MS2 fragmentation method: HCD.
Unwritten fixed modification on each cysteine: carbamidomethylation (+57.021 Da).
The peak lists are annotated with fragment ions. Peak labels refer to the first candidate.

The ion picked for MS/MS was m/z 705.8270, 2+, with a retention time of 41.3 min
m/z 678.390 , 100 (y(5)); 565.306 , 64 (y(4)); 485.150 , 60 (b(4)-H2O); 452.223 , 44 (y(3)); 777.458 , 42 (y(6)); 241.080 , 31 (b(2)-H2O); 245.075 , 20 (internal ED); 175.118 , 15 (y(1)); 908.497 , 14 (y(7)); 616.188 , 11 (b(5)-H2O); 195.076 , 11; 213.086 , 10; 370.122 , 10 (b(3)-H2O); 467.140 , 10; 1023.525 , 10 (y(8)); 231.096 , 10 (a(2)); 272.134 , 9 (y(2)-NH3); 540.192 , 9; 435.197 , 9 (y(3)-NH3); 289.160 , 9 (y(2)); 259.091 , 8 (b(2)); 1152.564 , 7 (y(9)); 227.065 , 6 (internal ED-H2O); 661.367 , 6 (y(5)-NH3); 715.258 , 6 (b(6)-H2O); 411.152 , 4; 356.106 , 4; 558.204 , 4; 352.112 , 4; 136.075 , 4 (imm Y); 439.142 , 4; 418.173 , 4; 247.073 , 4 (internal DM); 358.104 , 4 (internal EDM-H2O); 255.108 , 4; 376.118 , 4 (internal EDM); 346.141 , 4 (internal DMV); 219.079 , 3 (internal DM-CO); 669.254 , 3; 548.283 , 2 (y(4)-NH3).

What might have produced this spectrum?
EEEDMVIIYNR - very high

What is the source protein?
Heparan sulfate 2-O-sulfotransferase 1 (HS2ST1, Q7LGA3), residues 70 to 80.

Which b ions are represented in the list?
b2.

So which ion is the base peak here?
The peak at m/z 678.390 comes from y(5), that is, the last 5 residues (IIYNR), charge 1+.